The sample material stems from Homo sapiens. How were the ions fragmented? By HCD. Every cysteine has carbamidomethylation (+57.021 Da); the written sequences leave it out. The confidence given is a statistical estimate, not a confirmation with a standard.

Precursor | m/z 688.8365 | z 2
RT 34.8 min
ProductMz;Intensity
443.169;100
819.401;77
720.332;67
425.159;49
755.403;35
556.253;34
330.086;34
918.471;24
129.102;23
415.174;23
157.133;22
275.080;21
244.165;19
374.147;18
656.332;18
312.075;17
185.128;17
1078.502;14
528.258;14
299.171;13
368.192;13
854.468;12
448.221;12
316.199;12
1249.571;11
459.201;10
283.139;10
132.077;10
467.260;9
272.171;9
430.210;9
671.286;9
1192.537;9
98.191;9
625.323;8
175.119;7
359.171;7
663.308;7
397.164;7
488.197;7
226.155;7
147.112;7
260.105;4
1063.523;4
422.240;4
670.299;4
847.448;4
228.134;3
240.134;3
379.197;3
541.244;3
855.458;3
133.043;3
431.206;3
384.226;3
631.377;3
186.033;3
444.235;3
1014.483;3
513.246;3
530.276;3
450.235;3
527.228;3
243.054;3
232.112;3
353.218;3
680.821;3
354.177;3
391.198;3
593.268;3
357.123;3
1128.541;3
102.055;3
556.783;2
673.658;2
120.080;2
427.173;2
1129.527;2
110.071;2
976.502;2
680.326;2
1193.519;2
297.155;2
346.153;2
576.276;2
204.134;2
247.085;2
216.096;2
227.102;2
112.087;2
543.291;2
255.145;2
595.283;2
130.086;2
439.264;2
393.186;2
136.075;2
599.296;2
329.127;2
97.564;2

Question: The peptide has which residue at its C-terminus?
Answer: Lysine, i.e. K.

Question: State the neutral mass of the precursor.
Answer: The calculation (m/z − 1.00728) × 2 returns 1375.658 Da.

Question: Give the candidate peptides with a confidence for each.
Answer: ALNCVVGSQGM[+15.9949]PK - 99%

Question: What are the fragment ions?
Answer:
y1-H2O	129.102
y1-NH3	130.086
imm. C(cam)	133.043
y1	147.112
a2	157.133
b2	185.128
y2-H2O	226.155
y2	244.165
b3	299.171
internal CVV	359.171
internal NCV	374.147
y4-CH4SO	384.226
y3	391.198
y4-H2O	430.210
a4	431.206
y4	448.221
b4	459.201
b5-NH3	541.244
y5	576.276
y7-CH4SO	656.332
y6	663.308
precursor-NH3^2	680.326
y7	720.332
y8-CH4SO	755.403
y8	819.401
y9-CH4SO	854.468
y9	918.471
y10	1078.502
y11-CH4SO	1128.541
y11	1192.537

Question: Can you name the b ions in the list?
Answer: b2, b3 and b4.

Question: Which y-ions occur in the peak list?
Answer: y1, y2, y3, y4, y5, y6, y7, y8, y9, y10 and y11.